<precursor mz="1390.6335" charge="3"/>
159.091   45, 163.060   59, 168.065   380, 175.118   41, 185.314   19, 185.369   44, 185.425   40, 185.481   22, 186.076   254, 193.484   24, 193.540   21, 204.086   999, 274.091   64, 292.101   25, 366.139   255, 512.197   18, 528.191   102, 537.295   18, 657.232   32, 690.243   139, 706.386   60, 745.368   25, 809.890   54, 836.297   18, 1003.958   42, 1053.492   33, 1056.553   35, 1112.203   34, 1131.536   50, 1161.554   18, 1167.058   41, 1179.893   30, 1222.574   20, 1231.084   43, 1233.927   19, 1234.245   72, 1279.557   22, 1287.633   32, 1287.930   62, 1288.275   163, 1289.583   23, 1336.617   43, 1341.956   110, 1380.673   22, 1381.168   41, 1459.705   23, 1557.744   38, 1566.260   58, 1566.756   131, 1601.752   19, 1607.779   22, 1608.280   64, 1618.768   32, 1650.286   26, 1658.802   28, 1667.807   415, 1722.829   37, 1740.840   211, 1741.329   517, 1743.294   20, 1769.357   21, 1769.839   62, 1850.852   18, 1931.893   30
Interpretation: not identified
Observed mass: 4168.879 Da

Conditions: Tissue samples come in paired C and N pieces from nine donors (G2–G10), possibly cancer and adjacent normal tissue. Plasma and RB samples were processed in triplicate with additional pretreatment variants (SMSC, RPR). The proteins underwent trypsin digestion. The fragmentation method was HCD.